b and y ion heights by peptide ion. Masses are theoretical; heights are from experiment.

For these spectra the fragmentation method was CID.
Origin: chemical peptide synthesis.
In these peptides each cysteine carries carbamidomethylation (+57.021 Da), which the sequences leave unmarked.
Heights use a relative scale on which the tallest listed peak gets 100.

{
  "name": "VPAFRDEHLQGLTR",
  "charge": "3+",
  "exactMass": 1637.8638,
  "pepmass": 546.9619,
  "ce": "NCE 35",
  "msms": [[276.167, 3, "y2"], [344.211, 6, "y6++"], [412.741, 13, "y7++"], [446.272, 42, "y4"], [477.262, 90, "y8++"], [533.277, 23, "b9++"], [534.775, 6, "y9++"], [574.331, 55, "y5"], [597.307, 23, "b10++"], [625.817, 3, "b11++"], [682.359, 3, "b12++"], [686.362, 100, "b6"], [687.415, 64, "y6"], [721.879, 87, "y12++"], [732.883, 6, "b13++"], [770.405, 81, "y13++"], [815.405, 3, "b7"], [952.464, 10, "b8"], [953.516, 6, "y8"]]
}

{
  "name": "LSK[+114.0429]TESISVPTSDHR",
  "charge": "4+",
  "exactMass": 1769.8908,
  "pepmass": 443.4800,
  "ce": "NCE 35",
  "msms": [[156.593, 1, "y2++"], [175.119, 2, "y1"], [201.123, 9, "b2"], [238.117, 2, "y6+++"], [257.622, 2, "y4++"], [272.658, 2, "b4++"], [300.151, 3, "y8+++"], [312.178, 13, "y2"], [337.179, 11, "b5++"], [337.845, 14, "y9+++"], [356.672, 100, "y6++"], [366.856, 19, "y10+++"], [380.695, 8, "b6++"], [406.206, 26, "y7++"], [427.205, 3, "y3"], [437.237, 19, "b7++"], [449.723, 22, "y8++"], [480.753, 6, "b8++"], [506.265, 21, "y9++"], [514.237, 7, "y4"], [524.266, 17, "y13+++"], [530.288, 5, "b9++"], [532.934, 1, "b14+++"], [544.309, 4, "b4"], [549.781, 58, "y10++"], [553.276, 23, "y14+++"], [578.814, 2, "b10++"], [614.302, 4, "y11++"], [615.284, 5, "y5"], [629.338, 1, "b11++"], [664.826, 1, "y12++"], [673.352, 11, "b5"], [712.337, 16, "y6"], [760.384, 10, "b6"], [873.468, 2, "b7"]]
}

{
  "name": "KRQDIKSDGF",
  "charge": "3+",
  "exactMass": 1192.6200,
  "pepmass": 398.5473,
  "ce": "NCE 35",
  "msms": [[166.086, 51, "y1"], [207.135, 2, "b3++"], [223.108, 15, "y2"], [264.648, 42, "b4++"], [285.203, 4, "b2"], [321.190, 5, "b5++"], [333.676, 4, "y6++"], [338.135, 7, "y3"], [385.238, 5, "b6++"], [428.754, 4, "b7++"], [455.219, 4, "y8++"], [486.267, 31, "b8++"], [514.778, 100, "b9++"], [528.289, 5, "b4"], [533.270, 18, "y9++"], [553.262, 22, "y5"], [641.373, 5, "b5"], [666.346, 25, "y6"]]
}

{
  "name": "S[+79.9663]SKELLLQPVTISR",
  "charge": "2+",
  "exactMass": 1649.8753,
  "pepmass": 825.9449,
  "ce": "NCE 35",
  "msms": [[262.151, 3, "y2"], [375.235, 3, "y3"], [383.133, 2, "b3"], [476.283, 9, "y4"], [512.175, 4, "b4"], [625.259, 4, "b5"], [634.882, 1, "y11++"], [638.831, 2, "b11++"], [672.404, 100, "y6"], [698.930, 14, "y12++"], [738.343, 6, "b6"], [742.446, 28, "y13++"], [800.462, 63, "y7"], [851.427, 6, "b7"], [913.547, 50, "y8"], [979.486, 16, "b8"], [1026.631, 27, "y9"], [1139.715, 19, "y10"], [1175.607, 2, "b10"], [1268.757, 24, "y11"], [1389.739, 1, "b12"]]
}

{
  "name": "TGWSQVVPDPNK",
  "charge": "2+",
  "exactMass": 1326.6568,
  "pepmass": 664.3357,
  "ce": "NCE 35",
  "msms": [[345.156, 7, "b3"], [358.208, 28, "y3"], [432.188, 3, "b4"], [473.235, 6, "y4"], [560.246, 7, "b5"], [570.288, 100, "y5"], [585.301, 1, "y10++"], [758.383, 44, "b7"], [768.425, 12, "y7"], [855.436, 2, "b8"], [896.484, 3, "y8"], [970.463, 7, "b9"], [983.516, 8, "y9"]]
}

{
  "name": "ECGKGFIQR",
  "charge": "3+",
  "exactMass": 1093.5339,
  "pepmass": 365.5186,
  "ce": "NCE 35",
  "msms": [[152.092, 3, "y2++"], [175.119, 6, "y1"], [208.634, 24, "y3++"], [282.169, 4, "y4++"], [290.081, 3, "b2"], [303.178, 75, "y2"], [310.679, 16, "y5++"], [374.727, 18, "y6++"], [403.238, 100, "y7++"], [416.262, 63, "y3"], [483.253, 1, "y8++"], [620.352, 1, "y5"]]
}

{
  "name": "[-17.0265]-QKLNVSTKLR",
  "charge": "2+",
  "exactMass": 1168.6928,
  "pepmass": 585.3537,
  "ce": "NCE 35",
  "msms": [[175.119, 5, "y1"], [240.134, 7, "b2"], [288.203, 8, "y2"], [327.184, 2, "b6++"], [352.227, 2, "y6++"], [353.218, 11, "b3"], [409.248, 6, "y7++"], [416.298, 8, "y3"], [441.756, 1, "b8++"], [465.790, 18, "y8++"], [467.261, 10, "b4"], [498.298, 2, "b9++"], [517.346, 18, "y4"], [566.330, 25, "b5"], [604.378, 100, "y5"], [653.362, 3, "b6"], [703.446, 27, "y6"], [754.409, 2, "b7"], [817.489, 26, "y7"], [882.504, 5, "b8"], [930.573, 10, "y8"], [995.588, 6, "b9"]]
}

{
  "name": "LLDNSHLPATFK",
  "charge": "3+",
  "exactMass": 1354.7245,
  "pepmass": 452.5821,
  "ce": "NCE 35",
  "msms": [[227.175, 30, "b2"], [282.163, 7, "y5++"], [340.672, 7, "b6++"], [342.202, 2, "b3"], [397.214, 14, "b7++"], [407.235, 5, "y7++"], [507.772, 16, "y9++"], [563.319, 32, "y5"], [565.285, 100, "y10++"], [621.828, 80, "y11++"], [676.403, 7, "y6"], [680.336, 9, "b6"]]
}

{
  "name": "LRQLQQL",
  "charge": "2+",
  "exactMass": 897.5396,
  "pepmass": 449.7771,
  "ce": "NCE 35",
  "msms": [[132.102, 5, "y1"], [260.160, 35, "y2"], [270.192, 6, "b2"], [320.200, 35, "b5++"], [384.230, 100, "b6++"], [388.219, 15, "y3"], [393.235, 3, "y6++"], [398.251, 34, "b3"], [501.303, 16, "y4"], [511.335, 41, "b4"], [629.362, 5, "y5"], [639.394, 90, "b5"], [767.452, 44, "b6"]]
}

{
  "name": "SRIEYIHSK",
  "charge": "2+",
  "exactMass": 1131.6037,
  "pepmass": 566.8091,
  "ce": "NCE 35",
  "msms": [[234.145, 27, "y2"], [244.140, 4, "b2"], [371.204, 19, "y3"], [450.240, 69, "b7++"], [484.288, 15, "y4"], [486.267, 23, "b4"], [493.756, 100, "b8++"], [523.293, 8, "y8++"], [647.351, 12, "y5"], [649.330, 15, "b5"], [762.414, 85, "b6"], [776.394, 4, "y6"], [889.478, 8, "y7"], [899.473, 73, "b7"], [986.505, 15, "b8"]]
}

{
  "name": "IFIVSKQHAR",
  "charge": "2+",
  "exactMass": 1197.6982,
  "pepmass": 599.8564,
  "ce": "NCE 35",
  "msms": [[175.119, 3, "y1"], [246.156, 6, "y2"], [261.160, 52, "b2"], [320.188, 2, "y5++"], [363.704, 9, "y6++"], [374.244, 31, "b3"], [383.215, 20, "y3"], [408.753, 2, "b7++"], [413.238, 22, "y7++"], [469.780, 63, "y8++"], [473.312, 9, "b4"], [477.282, 3, "b8++"], [511.274, 51, "y4"], [512.801, 12, "b9++"], [543.314, 46, "y9++"], [560.344, 8, "b5"], [639.369, 27, "y5"], [688.439, 4, "b6"], [726.401, 100, "y6"], [816.498, 9, "b7"], [825.469, 70, "y7"], [938.553, 34, "y8"], [953.557, 6, "b8"], [1024.594, 11, "b9"], [1085.621, 1, "y9"]]
}

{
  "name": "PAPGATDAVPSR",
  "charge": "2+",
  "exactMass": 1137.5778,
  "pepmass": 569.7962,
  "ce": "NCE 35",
  "msms": [[359.204, 6, "y3"], [394.208, 1, "b5"], [458.272, 1, "y4"], [485.751, 100, "y10++"], [521.270, 3, "y11++"], [529.309, 3, "y5"], [610.283, 1, "b7"], [644.336, 2, "y6"], [745.384, 3, "y7"], [780.389, 3, "b9"], [873.442, 1, "y9"], [970.495, 9, "y10"]]
}